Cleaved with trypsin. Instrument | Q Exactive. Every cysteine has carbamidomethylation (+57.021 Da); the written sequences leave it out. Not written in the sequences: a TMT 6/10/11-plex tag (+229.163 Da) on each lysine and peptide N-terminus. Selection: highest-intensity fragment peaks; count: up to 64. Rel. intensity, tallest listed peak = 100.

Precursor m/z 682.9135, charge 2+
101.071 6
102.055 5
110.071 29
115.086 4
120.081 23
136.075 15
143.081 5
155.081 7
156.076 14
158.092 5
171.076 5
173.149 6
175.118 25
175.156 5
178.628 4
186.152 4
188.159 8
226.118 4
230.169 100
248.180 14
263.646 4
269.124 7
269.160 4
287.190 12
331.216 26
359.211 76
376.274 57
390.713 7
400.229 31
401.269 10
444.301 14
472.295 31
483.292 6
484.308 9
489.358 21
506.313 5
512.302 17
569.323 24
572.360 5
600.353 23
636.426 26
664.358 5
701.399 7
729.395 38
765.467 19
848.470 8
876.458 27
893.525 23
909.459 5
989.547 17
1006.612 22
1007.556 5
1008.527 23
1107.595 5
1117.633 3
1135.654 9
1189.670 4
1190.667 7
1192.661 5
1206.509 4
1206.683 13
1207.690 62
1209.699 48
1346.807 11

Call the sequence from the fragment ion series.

The precursor appears at m/z 682.9135 with charge 2+; its neutral mass is 1363.812 Da.

y fragments, read from the C-terminus, starting with one water and one proton (19.018):
y1 376.274: +357.256 = K(+229.16)
y2 489.358: +113.084 = L/I
y3 636.426: +147.068 = F
y4 765.467: +129.041 = E
y5 893.525: +128.058 = Q
y6 1006.612: +113.087 = L/I
The last y ion falls 358.21 short of MH+, which corresponds to E with the terminal +229.16

With a proton (1.007) as the starting point, the b ladder from the N-terminus reads:
b1 359.211: +358.204 = E with the terminal +229.16
b2 472.295: +113.084 = L/I
b3 600.353: +128.058 = Q
b4 729.395: +129.042 = E
b5 876.458: +147.063 = F
b6 989.547: +113.089 = L/I
Going from the last b ion to the whole peptide (MH+ minus water): 357.26 = K(+229.16)

EIQEFLK is the matched peptide, and its calculated mass is 1363.812 Da. The masses do not tell L from I, so that choice is not read from the ladders.

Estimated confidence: 0.99
Interpreted peaks:
ion	m/z
y(1)	376.274
y(2)	489.358
y(3)	636.426
y(4)	765.467
y(5)	893.525
y(6)	1006.612
b(1)	359.211
b(2)	472.295
b(3)	600.353
b(4)	729.395
b(5)	876.458
b(6)	989.547
a(1)	331.216
a(2)	444.301
a(3)	572.360
a(4)	701.399
a(5)	848.470
imm(Q)	101.071
imm(E)	102.055
imm(F)	120.081
intact tag	230.169